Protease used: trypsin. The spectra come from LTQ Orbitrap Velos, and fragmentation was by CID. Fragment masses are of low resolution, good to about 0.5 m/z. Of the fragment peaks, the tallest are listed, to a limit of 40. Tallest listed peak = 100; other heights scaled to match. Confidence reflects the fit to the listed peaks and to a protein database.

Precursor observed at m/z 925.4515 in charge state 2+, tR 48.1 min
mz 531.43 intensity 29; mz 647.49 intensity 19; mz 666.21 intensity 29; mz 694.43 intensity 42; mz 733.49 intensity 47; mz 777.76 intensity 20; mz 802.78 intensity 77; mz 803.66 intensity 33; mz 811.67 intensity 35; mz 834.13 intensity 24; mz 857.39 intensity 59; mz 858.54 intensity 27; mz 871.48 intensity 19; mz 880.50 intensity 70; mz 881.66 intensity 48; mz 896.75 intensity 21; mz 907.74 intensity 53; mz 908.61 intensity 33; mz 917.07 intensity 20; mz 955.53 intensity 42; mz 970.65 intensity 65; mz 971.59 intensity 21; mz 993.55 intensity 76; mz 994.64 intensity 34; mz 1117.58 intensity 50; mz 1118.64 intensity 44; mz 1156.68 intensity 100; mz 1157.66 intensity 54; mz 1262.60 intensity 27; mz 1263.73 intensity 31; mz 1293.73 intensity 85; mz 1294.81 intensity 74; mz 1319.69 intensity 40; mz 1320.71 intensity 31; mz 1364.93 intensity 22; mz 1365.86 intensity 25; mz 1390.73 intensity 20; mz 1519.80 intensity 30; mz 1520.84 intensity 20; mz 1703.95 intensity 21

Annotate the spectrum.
{"y10": 1156.68, "y11": 1293.73, "y9": 993.55, "y11 13C": 1294.81, "y8": 880.50, "b8": 970.65, "b7": 857.39, "y10 13C": 1157.66, "b9": 1117.58, "y8 13C": 881.66, "y7": 733.49, "b9 13C": 1118.64, "b6": 694.43, "b11": 1319.69, "y14 2+": 811.67, "y9 13C": 994.64, "b11 13C": 1320.71, "b13": 1519.80, "y5": 531.43, "b7 13C": 858.54, "y12": 1364.93, "b15": 1703.95, "b8 13C": 971.59, "b12": 1390.73, "b13 13C": 1520.84, "y11 2+": 647.49}

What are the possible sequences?
1) VEQEAHYLFSDAELAK: 0.99

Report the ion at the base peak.
The ion y10 accounts for m/z 1156.68: the last 10 residues (YLFSDAELAK), charge 1+.